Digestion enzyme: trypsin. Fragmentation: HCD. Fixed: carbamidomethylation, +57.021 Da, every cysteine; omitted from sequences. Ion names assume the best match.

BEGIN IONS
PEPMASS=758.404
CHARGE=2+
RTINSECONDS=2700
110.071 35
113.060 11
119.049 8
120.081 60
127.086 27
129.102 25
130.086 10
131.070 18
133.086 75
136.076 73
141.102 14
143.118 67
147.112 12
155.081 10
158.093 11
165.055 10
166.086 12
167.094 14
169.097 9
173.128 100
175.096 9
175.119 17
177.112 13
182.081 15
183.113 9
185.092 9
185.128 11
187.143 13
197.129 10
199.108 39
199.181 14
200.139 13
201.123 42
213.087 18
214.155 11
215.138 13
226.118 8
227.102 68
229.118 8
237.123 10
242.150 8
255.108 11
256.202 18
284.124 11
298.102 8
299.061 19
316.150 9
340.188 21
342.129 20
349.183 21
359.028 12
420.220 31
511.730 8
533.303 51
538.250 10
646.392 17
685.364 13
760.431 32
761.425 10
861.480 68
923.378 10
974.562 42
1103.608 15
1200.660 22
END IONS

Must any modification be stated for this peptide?
None to report.

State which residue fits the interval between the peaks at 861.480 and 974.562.
Delta = 113.082; match: leucine or isoleucine (L/I) (residue mass 113.084).

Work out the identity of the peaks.
158.093 is y(1)-NH3 | 173.128 is a(2) | 175.119 is y(1) | 183.113 is b(2)-H2O | 201.123 is b(2) | 316.150 is b(3) | 340.188 is int PEL | 342.129 is int DPE | 349.183 is y(3) | 420.220 is y(4) | 533.303 is y(5) | 646.392 is y(6) | 760.431 is y(7) | 861.480 is y(8) | 974.562 is y(9) | 1103.608 is y(10) | 1200.660 is y(11)

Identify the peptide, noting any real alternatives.
  SLDPELTNILASSR: 99%

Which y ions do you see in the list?
y1, y3, y4, y5, y6, y7, y8, y9, y10 and y11.

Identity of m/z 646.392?
The peak at m/z 646.392 is y(6): the last 6 residues (ILASSR), charge 1+.

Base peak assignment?
The identity of the m/z 173.128 peak is a(2): the first 2 residues (SL), charge 1+, minus CO.

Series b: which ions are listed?
b2 and b3.